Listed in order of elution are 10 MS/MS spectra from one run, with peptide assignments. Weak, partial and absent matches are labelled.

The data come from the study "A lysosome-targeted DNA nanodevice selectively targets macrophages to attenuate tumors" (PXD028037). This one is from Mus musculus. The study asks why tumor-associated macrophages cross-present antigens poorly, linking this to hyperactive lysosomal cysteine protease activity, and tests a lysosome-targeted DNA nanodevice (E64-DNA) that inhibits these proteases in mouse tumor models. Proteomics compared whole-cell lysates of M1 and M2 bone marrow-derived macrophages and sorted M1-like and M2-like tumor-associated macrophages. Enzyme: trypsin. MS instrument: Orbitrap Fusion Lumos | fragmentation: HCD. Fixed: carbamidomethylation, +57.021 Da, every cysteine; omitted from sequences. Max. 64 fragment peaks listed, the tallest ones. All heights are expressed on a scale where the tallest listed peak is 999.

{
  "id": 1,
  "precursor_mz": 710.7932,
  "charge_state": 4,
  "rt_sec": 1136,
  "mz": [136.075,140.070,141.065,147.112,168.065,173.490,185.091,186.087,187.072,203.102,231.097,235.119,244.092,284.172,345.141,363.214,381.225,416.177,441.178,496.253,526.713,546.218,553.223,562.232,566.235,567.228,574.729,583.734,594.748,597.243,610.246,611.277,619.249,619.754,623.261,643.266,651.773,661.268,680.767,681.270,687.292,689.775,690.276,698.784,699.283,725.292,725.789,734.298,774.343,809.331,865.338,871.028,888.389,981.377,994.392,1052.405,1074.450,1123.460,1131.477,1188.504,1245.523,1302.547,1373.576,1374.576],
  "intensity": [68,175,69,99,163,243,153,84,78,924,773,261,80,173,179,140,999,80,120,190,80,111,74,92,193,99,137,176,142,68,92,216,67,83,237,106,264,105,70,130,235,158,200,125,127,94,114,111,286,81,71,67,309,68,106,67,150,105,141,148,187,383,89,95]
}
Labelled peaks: y1 +K (147.112), y2 +H (284.172), y3 +P (381.225), y4 +D (496.253), y5 +D (611.277), y6 +Y (774.343), y7 +N (888.389), y9 +GE (1074.450), y10 +G (1131.477), y10++ (566.235), y11 +G (1188.504), y11++ (594.748), y12 +G (1245.523), y12++ (623.261), y13 +G (1302.547), y13++ (651.773), y14 +A (1373.576), y14++ (687.292), y24++ (994.392), b2 +TE (231.097), b3 +N (345.141), b4 +A (416.177), b17++ (698.784), b18++ +A (734.298), y3-H2O (363.214), y13-NH3++ (643.266), b16-H2O++ (661.268), b17-H2O++ (689.775), b17-NH3++ (690.276), b18-H2O++ (725.292), b18-NH3++ (725.789), a2 (203.102), int. NA (186.087), int. GE (187.072), int. PH (235.119), int. EN (244.092), immonium Y (136.075), b17++ isotope (699.283), y14 isotope (1374.576)
Sequences that fit:
  TENAGDQHGGGGGGGSGAAGGGGGENYDDPHK (confidence 0.99)
Modified residues: none
Calculated monoisotopic mass: 2839.1414 Da
Precursor mass error: +0.8 ppm
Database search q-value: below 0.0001
Neutral mass: 2839.144 Da
Residues whose order the peaks leave open: T1-E2, G5-H8, G9-G17, G24-E25

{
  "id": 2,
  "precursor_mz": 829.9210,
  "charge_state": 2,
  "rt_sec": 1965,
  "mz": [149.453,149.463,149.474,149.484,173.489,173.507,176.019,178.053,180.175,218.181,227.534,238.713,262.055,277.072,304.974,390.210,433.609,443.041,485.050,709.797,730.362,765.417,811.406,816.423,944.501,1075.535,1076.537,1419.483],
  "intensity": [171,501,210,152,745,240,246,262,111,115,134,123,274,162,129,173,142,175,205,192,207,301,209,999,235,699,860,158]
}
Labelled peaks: y3 +SQR (390.210), y7 (816.423), y8 +K (944.501)
Sequences that fit:
  SIEEQQKPLTDSQR (confidence 0.60)
  something unlisted (confidence 0.40)
Neutral mass: 1657.827 Da

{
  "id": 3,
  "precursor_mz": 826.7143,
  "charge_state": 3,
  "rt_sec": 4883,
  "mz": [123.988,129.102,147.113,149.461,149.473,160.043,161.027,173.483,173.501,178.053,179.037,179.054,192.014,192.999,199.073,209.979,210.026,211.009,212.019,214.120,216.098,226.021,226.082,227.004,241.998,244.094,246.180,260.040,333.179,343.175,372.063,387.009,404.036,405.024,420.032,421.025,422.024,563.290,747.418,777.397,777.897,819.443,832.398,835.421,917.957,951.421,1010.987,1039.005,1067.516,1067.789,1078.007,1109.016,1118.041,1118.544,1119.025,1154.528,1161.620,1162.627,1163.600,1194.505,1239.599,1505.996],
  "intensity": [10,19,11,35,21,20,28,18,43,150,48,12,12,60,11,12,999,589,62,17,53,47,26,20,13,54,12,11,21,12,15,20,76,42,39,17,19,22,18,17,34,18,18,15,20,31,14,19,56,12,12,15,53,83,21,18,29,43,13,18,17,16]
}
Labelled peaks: y1 +K (147.113), y3 +GE (333.179), y8 (951.421), y10 +NE (1194.505), y14++ (832.398), y19++ (1039.005), y20++ +G (1067.516), y21++ +T (1118.041), b2 +NE (244.094), y21-H2O++ (1109.016), b2-H2O (226.082), a2 (216.098), y21++ isotope (1118.544)
Sequences that fit:
  NETGGGEGIEVLKNEPYENDGEK (confidence 0.90)
Modified residues: none
Calculated monoisotopic mass: 2477.1194 Da
Precursor mass error: +0.7 ppm
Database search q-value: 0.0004
Neutral mass: 2477.121 Da
Residues whose order the peaks leave open: N1-E2, G5-I9, E10-K13, N14-E15, P16-D20, G21-E22

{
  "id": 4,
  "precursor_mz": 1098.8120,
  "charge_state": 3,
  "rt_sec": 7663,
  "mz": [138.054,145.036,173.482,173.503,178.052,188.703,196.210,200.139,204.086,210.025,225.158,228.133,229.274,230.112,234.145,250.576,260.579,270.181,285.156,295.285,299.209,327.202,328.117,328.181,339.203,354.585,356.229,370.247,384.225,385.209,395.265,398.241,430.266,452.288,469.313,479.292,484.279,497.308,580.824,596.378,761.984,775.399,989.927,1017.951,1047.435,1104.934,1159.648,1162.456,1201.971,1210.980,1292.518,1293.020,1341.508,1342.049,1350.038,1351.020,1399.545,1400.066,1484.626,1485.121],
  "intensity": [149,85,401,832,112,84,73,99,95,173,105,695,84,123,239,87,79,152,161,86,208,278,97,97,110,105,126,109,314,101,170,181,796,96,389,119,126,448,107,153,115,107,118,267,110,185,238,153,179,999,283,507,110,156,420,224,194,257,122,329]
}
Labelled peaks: y2 +SK (234.145), y4 +PV (430.266), y17++ (989.927), y18++ +D (1047.435), y19++ +D (1104.934), y20++ +D (1162.456), y21++ +P (1210.980), y22++ +Y (1292.518), y23++ +D (1350.038), y24++ +V (1399.545), y26++ +GL (1484.626), b3 +GGL (228.133), b4 +V (327.202), b5 +G (384.225), b6 +L (497.308), b7 +V (596.378), y21-H2O++ (1201.971), y23-NH3++ (1341.508), b6-H2O (479.292), a3 (200.139), a4 (299.209), a5 (356.229), a6 (469.313), int. GLV (270.181), int. PDD (328.117), int. GLVD (385.209), y22++ isotope (1293.020), y26++ isotope (1485.121)
Sequences that fit:
  GGLVGLVDYPDDDEDDDEDEDKEDTLPVSK (confidence 0.90)
Modified residues: none
Calculated monoisotopic mass: 3293.4107 Da
Precursor mass error: +1.1 ppm
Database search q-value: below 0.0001
Neutral mass: 3293.414 Da
Residues whose order the peaks leave open: G1-L3, E14-L26, P27-V28, S29-K30

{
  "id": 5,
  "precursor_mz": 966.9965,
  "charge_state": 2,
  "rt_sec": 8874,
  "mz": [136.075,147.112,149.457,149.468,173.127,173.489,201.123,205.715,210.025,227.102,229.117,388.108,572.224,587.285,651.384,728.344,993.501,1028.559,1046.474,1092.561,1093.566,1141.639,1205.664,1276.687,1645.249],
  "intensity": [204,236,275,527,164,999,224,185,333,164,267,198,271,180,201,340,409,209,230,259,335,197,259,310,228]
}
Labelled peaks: y1 +K (147.112), y8 (993.501), y9 +V (1092.561), y10 +L (1205.664), y11 +A (1276.687), b2 +DL (229.117), b7 (728.344), y9-CH4SO (1028.559), y10-CH4SO (1141.639), a2 (201.123), y9 isotope (1093.566)
Sequences that fit:
  DLADELALVDVM[+15.9949]EDKLK (confidence 0.90)
Modified residues: oxidation on M12
Calculated monoisotopic mass: 1931.9762 Da
Precursor mass error: +1.2 ppm
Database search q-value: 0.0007
Neutral mass: 1931.978 Da
Residues whose order the peaks leave open: D1-L2, A3-L6, D10-L16

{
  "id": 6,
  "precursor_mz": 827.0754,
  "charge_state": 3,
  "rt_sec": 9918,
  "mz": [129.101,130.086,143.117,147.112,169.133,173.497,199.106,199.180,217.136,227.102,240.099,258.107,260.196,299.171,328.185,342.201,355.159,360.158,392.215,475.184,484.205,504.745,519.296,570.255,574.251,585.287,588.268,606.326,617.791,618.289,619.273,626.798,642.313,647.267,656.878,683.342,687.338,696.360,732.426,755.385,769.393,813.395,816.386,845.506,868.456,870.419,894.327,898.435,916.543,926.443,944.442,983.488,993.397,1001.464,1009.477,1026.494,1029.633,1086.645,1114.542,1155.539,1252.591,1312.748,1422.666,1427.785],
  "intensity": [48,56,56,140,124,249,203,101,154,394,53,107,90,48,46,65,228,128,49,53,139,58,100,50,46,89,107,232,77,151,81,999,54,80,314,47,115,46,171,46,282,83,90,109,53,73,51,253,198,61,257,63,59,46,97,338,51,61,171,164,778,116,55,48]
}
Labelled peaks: y1 +K (147.112), y2 +I (260.196), y4 +CV (519.296), y5 +S (606.326), y6 +Y (769.393), y7 +E (898.435), y8 +Q (1026.494), y9 +E (1155.539), y10 +P (1252.591), y10++ (626.798), y11++ +I (683.342), b3 +LMD (360.158), b5 +LD (588.268), b6 +V (687.338), b7 +E (816.386), b8 +Q (944.442), b10 +LG (1114.542), y1-H2O (129.101), y1-NH3 (130.086), y8-NH3 (1009.477), y8-H2O++ (504.745), y10-H2O++ (617.791), y10-NH3++ (618.289), b5-H2O (570.255), b8-H2O (926.443), a2 (217.136), int. PE-CO (199.106), int. PE (227.102), int. EQ-H2O (240.099), int. EQ (258.107), int. QLG (299.171), int. LDV (328.185), int. PEQ (355.159), int. MDLD (475.184), int. PEQE (484.205), int. PEQEY (647.267)
Sequences that fit:
  LMDLDVEQLGIPEQEYSCVIK (confidence 0.99)
Modified residues: only the fixed ones
Calculated monoisotopic mass: 2478.2022 Da
Precursor mass error: +0.9 ppm
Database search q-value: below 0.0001
Neutral mass: 2478.204 Da
Residues whose order the peaks leave open: L1-D3, L4-D5, L9-G10, C18-V19
Further peaks fit a co-eluting peptide: ILDPEGLALGAVIASSK, charge 2, m/z 827.48; its peaks: b3 (342.201), y4 (392.215), y8 (732.426), y9 (845.506), y10 (916.543), y11 (1029.633), y12 (1086.645), y14 (1312.748)

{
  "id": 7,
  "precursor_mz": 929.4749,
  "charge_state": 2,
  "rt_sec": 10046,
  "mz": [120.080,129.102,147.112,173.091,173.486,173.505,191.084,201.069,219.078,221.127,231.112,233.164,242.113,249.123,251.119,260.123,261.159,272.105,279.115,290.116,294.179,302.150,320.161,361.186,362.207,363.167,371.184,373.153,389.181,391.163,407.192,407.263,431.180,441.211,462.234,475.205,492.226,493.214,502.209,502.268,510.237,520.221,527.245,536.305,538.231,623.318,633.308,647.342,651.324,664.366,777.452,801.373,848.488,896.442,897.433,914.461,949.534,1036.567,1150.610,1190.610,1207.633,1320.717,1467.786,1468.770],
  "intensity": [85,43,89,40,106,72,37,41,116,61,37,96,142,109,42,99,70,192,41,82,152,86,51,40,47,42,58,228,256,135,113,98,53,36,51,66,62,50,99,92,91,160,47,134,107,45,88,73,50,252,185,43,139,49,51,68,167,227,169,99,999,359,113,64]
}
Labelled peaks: y1 +K (147.112), y2 +F (294.179), y3 +L (407.263), y4 +E (536.305), y5 +Q (664.366), y6 +I (777.452), y7 +A (848.488), y8 +T (949.534), y9 +S (1036.567), y10 +N (1150.610), y11 +G (1207.633), y12 +I (1320.717), y13 +F (1467.786), b2 +MS (219.078), b3 +A (290.116), b4 +T (391.163), b5 +F (538.231), b6 +I (651.324), y1-H2O (129.102), y5-NH3 (647.342), y11-NH3 (1190.610), b2-H2O (201.069), b3-H2O (272.105), b4-H2O (373.153), b5-H2O (520.221), b6-H2O (633.308), a2 (191.084), a4 (363.167), a5 (510.237), a6 (623.318), int. AT (173.091), int. TF-CO (221.127), int. TF-H2O (231.112), int. FI-CO (233.164), int. SAT-H2O (242.113), int. TF (249.123), int. SAT (260.123), int. FI (261.159), int. ATF-H2O (302.150), int. ATF (320.161), int. TFI (362.207), int. SATF (407.192), immonium F (120.080)
Sequences that fit:
  MSATFIGNSTAIQELFK (confidence 0.95)
Modified residues: none
Calculated monoisotopic mass: 1856.9342 Da
Precursor mass error: +0.5 ppm
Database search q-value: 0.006
Neutral mass: 1856.935 Da
Residues whose order the peaks leave open: M1-S2

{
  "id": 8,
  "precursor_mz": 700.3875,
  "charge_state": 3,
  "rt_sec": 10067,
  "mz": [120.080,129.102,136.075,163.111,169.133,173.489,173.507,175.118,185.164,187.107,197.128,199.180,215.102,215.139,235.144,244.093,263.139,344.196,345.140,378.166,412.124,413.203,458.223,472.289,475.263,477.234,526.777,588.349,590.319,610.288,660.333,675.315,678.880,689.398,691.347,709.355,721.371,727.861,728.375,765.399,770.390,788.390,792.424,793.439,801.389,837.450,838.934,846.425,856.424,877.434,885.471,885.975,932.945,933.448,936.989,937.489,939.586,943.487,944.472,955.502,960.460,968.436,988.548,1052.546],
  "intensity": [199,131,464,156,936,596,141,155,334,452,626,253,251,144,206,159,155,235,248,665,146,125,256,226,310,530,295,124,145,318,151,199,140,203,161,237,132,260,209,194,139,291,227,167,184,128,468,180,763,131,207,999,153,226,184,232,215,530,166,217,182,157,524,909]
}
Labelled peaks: y1 +R (175.118), y4 +PSI (472.289), y13++ (765.399), y14++ +F (838.934), y16++ +PV (936.989), y8-NH3 (937.489), y12-NH3++ (721.371), a2 (199.180), immonium F (120.080)
Sequences that fit:
  LLPVFAQTFQHTMLPSIR (confidence 0.90)
Modified residues: none
Calculated monoisotopic mass: 2098.1398 Da
Precursor mass error: +0.4 ppm
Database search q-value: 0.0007
Neutral mass: 2098.141 Da
Residues whose order the peaks leave open: P3-V4, A6-L14, P15-I17

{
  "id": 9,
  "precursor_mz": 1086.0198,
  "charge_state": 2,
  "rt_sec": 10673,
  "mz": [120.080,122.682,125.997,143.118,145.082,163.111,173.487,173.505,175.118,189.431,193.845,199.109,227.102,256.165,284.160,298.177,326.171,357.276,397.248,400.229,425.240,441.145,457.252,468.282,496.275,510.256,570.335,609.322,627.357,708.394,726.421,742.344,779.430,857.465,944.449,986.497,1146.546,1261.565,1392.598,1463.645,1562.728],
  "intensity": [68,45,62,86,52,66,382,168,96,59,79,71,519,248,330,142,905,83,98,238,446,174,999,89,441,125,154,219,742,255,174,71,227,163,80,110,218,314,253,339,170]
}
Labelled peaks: y1 +R (175.118), y3 +PQ (400.229), y4 +G (457.252), y5 +L (570.335), y6 +G (627.357), y7 +V (726.421), y8 +M (857.465), y9 +E (986.497), y10 +C (1146.546), y11 +D (1261.565), y12 +M (1392.598), y13 +A (1463.645), y14 +V (1562.728), y17++ +PEV (944.449), b3 +[+42.0106]-AGI (284.160), b5 +PE (510.256), b6 +V (609.322), b7 +V (708.394), b8 +A (779.430), a3 (256.165), int. PE-CO (199.109), int. PE (227.102), int. PEV (326.171), int. PEVV (425.240), int. PEVVA (496.275)
Sequences that fit:
  [+42.0106]-AGIPEVVAMDCEMVGLGPQR (confidence 0.99)
Modified residues: acetylation on the N-terminus
Calculated monoisotopic mass: 2170.0221 Da
Precursor mass error: +1.4 ppm
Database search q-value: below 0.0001
Neutral mass: 2170.025 Da
Residues whose order the peaks leave open: A1-I3, P4-E5, P18-Q19

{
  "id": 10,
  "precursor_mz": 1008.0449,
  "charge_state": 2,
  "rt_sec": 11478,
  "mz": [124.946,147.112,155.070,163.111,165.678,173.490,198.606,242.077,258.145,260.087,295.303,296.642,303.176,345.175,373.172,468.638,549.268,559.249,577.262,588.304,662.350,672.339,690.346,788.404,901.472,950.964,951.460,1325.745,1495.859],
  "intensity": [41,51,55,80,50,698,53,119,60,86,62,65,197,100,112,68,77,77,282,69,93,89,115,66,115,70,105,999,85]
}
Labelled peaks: y2 +QR (303.176), y6 (788.404), y7 +L (901.472), y11 (1325.745), y13 +GI (1495.859), b3 +DSG (260.087), b4 +L (373.172), b6 +FG (577.262), b7 +I (690.346), b3-H2O (242.077), b6-H2O (559.249), b7-H2O (672.339), a4 (345.175), a6 (549.268), a7 (662.350), int. SGL (258.145)
Sequences that fit:
  DSGLFGIPLTILLEQDQR (confidence 0.90)
Modified residues: none
Calculated monoisotopic mass: 2014.0735 Da
Precursor mass error: +0.9 ppm
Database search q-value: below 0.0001
Neutral mass: 2014.075 Da
Residues whose order the peaks leave open: D1-G3, P8-I11, L13-D16, Q17-R18